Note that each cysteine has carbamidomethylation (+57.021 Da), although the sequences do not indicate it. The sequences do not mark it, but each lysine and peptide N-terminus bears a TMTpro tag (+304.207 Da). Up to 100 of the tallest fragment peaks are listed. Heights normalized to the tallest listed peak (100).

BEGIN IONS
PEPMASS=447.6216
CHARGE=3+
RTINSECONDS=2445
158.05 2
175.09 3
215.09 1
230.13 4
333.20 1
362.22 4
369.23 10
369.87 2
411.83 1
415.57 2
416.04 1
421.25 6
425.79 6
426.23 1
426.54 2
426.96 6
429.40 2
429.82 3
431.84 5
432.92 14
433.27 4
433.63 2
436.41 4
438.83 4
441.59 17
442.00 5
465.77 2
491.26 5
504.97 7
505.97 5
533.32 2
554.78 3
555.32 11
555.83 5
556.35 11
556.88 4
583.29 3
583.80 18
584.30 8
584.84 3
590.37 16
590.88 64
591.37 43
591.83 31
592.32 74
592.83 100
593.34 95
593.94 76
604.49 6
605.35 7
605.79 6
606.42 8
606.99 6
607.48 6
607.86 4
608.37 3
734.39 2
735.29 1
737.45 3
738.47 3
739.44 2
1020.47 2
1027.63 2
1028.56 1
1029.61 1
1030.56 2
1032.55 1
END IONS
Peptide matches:
* KIGTTGR (confidence 90%)
Modified residues: only the fixed ones
Molecular formula: C46[13C]14H107N13[15N]4O16
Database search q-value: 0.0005
Source protein: Adenylosuccinate synthetase (purA, A0A291QCP7)
Protein positions: 124-130
Observed mass: 1339.843 Da
Explained peaks: 175.09: y1, 369.23: b1^2, 425.79: b2^2, 441.59: parent-18^3, 491.26: y5, 504.97: b4^2, 555.32: b5^2, 583.80: b6^2, 604.49: y6, 737.45: b1

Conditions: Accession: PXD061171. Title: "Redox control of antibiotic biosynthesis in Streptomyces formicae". Source organism: Streptomyces formicae. Experimental condition: material: whole-cell biomass; medium: SFM agar; time: 5 days growth. Proteins were subjected to digestion with trypsin. Mass spectrometer: Orbitrap Eclipse. Fragmentation method: CID. Fragment masses are of low resolution, good to about 0.5 m/z.